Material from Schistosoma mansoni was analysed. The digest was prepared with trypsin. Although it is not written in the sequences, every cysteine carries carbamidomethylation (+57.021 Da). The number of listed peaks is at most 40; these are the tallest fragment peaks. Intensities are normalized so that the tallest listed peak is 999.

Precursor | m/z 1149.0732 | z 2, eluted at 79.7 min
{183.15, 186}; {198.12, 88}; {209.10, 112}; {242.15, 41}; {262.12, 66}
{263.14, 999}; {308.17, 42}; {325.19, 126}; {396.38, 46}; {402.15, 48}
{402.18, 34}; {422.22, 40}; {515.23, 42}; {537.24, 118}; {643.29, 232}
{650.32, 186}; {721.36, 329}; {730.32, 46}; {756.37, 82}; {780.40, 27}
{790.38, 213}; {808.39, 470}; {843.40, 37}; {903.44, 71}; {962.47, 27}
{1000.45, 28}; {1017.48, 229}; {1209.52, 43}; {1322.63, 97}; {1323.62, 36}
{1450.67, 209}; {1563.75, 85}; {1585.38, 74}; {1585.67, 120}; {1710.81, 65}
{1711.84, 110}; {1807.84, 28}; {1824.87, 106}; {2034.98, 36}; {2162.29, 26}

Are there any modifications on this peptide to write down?
No modifications to list.

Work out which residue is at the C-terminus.
Phenylalanine, F.

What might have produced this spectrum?
1) AHVNDLASPGSCLQLFNPIPF - confident

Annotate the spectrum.
263.14 is y2 | 209.10 is b2 | 308.17 is b3 | 422.22 is b4 | 537.24 is b5 | 650.32 is b6 | 721.36 is b7 | 808.39 is b8 | 962.47 is b10 | 1209.52 is b12 | 1322.63 is b13 | 1450.67 is b14 | 1563.75 is b15 | 1710.81 is b16 | 1824.87 is b17 | 2034.98 is b19 | 790.38 is b8-H2O | 1807.84 is b17-NH3 | 780.40 is a8 | 242.15 is LQ internal | 262.12 is FN internal | 325.19 is NPI internal | 402.15 is PGSC internal | 402.18 is CLQ internal | 515.23 is PGSCL internal | 643.29 is PGSCLQ internal